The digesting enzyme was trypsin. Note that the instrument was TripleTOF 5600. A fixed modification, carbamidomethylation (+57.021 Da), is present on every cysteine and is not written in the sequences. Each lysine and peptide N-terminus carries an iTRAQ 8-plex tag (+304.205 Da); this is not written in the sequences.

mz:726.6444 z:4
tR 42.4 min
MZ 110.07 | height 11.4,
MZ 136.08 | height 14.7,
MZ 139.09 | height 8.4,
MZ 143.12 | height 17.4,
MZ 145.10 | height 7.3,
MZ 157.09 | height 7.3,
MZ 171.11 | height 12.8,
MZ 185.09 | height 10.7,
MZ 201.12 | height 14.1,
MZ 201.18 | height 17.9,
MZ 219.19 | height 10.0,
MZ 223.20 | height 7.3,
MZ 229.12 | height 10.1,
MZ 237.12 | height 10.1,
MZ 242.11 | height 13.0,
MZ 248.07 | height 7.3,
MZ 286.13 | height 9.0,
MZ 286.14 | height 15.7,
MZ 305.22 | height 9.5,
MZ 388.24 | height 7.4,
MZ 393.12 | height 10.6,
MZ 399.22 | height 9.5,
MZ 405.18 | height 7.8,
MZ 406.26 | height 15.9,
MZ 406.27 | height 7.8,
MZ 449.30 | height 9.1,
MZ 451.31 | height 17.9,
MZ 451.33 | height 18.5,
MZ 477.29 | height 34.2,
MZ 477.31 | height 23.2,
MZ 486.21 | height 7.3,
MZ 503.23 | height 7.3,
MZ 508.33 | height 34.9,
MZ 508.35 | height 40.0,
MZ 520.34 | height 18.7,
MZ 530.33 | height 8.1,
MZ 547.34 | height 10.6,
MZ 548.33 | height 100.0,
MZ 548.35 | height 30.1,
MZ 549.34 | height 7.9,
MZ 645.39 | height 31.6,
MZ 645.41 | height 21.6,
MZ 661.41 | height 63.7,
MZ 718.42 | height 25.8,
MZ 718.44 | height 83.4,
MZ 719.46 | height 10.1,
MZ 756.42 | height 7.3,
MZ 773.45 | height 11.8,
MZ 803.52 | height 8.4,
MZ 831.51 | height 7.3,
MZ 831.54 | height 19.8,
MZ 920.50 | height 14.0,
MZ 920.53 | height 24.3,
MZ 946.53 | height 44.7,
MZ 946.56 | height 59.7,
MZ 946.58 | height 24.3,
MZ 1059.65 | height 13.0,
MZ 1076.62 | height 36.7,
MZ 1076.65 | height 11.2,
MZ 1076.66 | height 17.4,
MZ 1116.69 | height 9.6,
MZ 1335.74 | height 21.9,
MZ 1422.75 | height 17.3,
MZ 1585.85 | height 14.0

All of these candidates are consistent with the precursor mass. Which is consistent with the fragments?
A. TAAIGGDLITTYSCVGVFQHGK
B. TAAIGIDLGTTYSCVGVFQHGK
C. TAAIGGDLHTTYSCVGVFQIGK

Candidate B: TAAIGIDLGTTYSCVGVFQHGK. b and y ions matched to peaks: 11 for A, 14 for B and 6 for C.

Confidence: near certain, 99%
Marked peaks:
548.33: b(3)
718.44: b(5)
661.41: b(4)
946.56: b(7)
508.35: y(2)
1076.62: y(7)
645.39: y(3)
920.53: y(5)
831.54: b(6)
520.34: a(3)
451.33: y(1)
1422.75: y(10)
406.26: b(1)
136.08: imm Y
201.12: int ID-CO
1059.65: b(8)
773.45: y(4)
110.07: imm H
229.12: int ID
305.22: tag ion
399.22: int IGID
449.30: a(2)
530.33: b(3)-H2O
756.42: y(4)-NH3
248.07: int SC